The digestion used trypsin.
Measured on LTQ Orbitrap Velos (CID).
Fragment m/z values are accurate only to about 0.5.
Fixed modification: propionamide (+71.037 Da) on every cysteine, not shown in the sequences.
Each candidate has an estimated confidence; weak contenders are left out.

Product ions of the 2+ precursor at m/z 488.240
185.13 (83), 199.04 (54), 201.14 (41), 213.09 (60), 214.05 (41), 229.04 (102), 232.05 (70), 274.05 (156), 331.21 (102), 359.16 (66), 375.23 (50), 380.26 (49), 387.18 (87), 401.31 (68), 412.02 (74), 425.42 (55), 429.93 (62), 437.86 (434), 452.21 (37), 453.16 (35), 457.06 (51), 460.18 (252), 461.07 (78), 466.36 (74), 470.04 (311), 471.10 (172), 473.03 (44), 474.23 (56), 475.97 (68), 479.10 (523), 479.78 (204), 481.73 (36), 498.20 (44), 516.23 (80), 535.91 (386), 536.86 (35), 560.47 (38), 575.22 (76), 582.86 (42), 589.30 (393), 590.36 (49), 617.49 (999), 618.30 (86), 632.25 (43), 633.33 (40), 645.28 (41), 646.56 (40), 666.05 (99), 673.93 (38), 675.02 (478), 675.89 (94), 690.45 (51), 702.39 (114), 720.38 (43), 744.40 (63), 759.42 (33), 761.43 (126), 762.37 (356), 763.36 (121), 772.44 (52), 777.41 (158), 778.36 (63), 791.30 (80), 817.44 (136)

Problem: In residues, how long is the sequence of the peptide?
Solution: Residues: 9.

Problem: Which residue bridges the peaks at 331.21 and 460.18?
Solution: A residue mass of 129.04, that of glutamate (E), matches the observed gap of 128.97.

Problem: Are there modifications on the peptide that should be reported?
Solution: No modification to report.

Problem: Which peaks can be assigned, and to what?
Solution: y2 +GR 232.05, y3 +V 331.21, y4 +E 460.18, y5 +E 589.30, y6 +L 702.39, y7 +D 817.44, y8++ +G 437.86, b3 +TGD 274.05, b4 +L 387.18, b5 +E 516.23, b6 +E 645.28, b7 +V 744.40, b5-H2O 498.20, a4 359.16, prec-H2O++ 479.10, y4 isotope 461.07, y5 isotope 590.36

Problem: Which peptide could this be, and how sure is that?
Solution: TGDLEEVGR
Probability: 99%
Competing matches: none

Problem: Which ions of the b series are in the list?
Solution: b3, b4, b5, b6 and b7.